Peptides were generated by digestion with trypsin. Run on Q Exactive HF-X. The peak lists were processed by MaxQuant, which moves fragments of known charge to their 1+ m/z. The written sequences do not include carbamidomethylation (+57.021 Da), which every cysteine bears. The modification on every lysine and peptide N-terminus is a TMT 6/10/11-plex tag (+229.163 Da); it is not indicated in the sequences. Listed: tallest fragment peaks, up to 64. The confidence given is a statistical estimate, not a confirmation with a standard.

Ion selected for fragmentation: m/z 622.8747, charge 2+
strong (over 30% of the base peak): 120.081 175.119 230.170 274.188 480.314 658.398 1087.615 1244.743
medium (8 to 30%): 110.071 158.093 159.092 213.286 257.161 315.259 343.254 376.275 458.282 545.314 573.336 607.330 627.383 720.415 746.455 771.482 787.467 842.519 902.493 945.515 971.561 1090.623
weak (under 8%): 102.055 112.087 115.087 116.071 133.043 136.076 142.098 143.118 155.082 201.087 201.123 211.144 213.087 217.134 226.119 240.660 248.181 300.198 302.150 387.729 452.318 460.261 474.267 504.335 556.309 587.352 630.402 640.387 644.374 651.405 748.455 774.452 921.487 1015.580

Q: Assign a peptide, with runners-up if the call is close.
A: LDSIIAEVR (99%)

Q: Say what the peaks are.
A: {"imm(E)": 102.055, "imm(R-NH3)": 112.087, "y1-NH3": 158.093, "y1": 175.119, "tag ion": 230.170, "y2-NH3": 257.161, "y2": 274.188, "a1": 315.259, "b1": 343.254, "b2": 458.282, "y4": 474.267, "b3": 545.314, "y5": 587.352, "a4": 630.402, "b4-H2O": 640.387, "b4": 658.398, "b5": 771.482, "y7": 787.467, "b6": 842.519, "y8": 902.493, "b7": 971.561, "precursor": 1244.743}

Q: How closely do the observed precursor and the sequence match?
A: The calculated value is m/z 622.8742, and the resulting error is +0.8 ppm.

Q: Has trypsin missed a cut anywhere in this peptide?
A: None present.

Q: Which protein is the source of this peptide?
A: Keratin, type II cytoskeletal 73 (KRT73, Q86Y46), residues 299 to 307; number of other genes with the same peptide: 4.

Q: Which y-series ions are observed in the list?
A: y1, y2, y4, y5, y7 and y8.